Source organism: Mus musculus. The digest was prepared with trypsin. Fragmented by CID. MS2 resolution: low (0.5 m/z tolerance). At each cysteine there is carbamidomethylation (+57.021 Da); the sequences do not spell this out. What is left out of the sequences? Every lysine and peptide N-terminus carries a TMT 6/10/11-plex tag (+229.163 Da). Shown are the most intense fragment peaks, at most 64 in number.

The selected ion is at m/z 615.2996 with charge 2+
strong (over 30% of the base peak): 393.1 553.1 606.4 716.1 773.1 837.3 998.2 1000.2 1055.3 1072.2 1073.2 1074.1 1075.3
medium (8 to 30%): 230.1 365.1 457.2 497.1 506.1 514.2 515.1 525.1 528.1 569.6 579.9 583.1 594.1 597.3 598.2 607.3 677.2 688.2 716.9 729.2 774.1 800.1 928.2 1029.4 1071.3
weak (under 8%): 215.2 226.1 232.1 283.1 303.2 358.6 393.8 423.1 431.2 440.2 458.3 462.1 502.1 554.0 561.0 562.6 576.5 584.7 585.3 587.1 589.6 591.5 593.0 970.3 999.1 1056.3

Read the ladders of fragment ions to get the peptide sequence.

The precursor's neutral mass is 1228.585 Da, given m/z 615.2996 and charge 2+.

Stepping through the y ions from the C-terminus, beginning from water plus a proton (19.018):
y2 232.1: +213.1 = perhaps G + R, or N + V (order unknown)
y4 457.2: +225.1 = perhaps P + Q (order unknown)
y5 514.2: +57.0 = G
y6 677.2: +163.0 = Y
y7 837.3: +160.1 = C(+57.02)
How far from the last y ion to MH+? 392.3 = Y with the terminal +229.16

From the N-terminus, the b series, with one proton (1.007) as its origin:
b1 393.1: +392.1 = Y with the terminal +229.16
b2 553.1: +160.0 = C(+57.02)
b3 716.1: +163.0 = Y
b4 773.1: +57.0 = G
b6 998.2: +225.1 = perhaps P + Q (order unknown)
b7 1055.3: +57.1 = G
How far from the last b ion to MH+ minus water? 156.3 = R

From these steps alone: YCYG(225.1 Da)GR.

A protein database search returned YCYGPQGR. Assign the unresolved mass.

225.1 Da is PQ, whose residues add up to 225.111.
Total: 1228.586 Da calculated, 1228.585 Da from the precursor.

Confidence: almost certain
Peak assignments:
m/z 773.1: b4
m/z 606.4: prec-H2O++
m/z 837.3: y7
m/z 998.2: b6
m/z 716.1: b3
m/z 553.1: b2
m/z 1055.3: b7
m/z 393.1: b1
m/z 677.2: y6
m/z 514.2: y5
m/z 457.2: y4
m/z 774.1: b4 isotope
m/z 365.1: a1
m/z 497.1: y5-NH3
m/z 515.1: y5 isotope
m/z 688.2: a3
m/z 716.9: b3 isotope
m/z 525.1: a2
m/z 440.2: y4-NH3
m/z 999.1: b6 isotope
m/z 1056.3: b7 isotope
m/z 554.0: b2 isotope
m/z 970.3: a6
m/z 232.1: y2
m/z 458.3: y4 isotope